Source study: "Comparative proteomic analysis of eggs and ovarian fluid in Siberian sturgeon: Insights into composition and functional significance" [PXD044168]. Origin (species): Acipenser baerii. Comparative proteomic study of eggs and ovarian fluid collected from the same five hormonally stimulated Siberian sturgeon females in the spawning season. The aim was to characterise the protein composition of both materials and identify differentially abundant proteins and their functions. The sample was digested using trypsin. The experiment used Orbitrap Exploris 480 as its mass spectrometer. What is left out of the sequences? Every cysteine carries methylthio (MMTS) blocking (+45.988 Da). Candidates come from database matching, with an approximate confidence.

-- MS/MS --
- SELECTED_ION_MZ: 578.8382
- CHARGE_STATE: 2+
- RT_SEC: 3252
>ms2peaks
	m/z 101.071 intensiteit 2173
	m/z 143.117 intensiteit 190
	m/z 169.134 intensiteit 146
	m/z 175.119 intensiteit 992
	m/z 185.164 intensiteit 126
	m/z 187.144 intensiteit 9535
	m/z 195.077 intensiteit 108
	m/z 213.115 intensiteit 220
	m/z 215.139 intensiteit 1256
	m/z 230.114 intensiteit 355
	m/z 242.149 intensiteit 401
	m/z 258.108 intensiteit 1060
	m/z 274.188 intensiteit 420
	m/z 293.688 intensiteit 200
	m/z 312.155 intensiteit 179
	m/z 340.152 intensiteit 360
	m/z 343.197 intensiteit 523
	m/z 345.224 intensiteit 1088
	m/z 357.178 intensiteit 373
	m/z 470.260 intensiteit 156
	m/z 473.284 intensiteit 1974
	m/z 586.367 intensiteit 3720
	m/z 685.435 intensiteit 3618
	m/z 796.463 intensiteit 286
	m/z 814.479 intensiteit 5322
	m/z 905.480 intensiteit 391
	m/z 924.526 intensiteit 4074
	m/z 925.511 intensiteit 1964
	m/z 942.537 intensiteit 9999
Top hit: TIQEVLQAVR
Reliability: high
Could also be: none close
Mods: none; Elemental formula: C50H89N15O16; Calculated mass: 1155.6612 Da; Error: +0.6 ppm; Source protein: Vitellogenin (EOD39_13742, A0A662YPA3); Residues: 685-694; Precursor neutral mass: 1155.662 Da; Order not shown by the fragments: T1-I2
Matched peaks:
101.071: immonium Q
175.119: y1
187.144: a2
215.139: b2
230.114: QE-CO internal
242.149: IQ internal
258.108: QE internal
274.188: y2
293.688: y5++
343.197: b3
345.224: y3
357.178: QEV internal
470.260: IQEV internal
473.284: y4
586.367: y5
685.435: y6
796.463: y7-H2O
814.479: y7
924.526: y8-H2O
925.511: y8-NH3
942.537: y8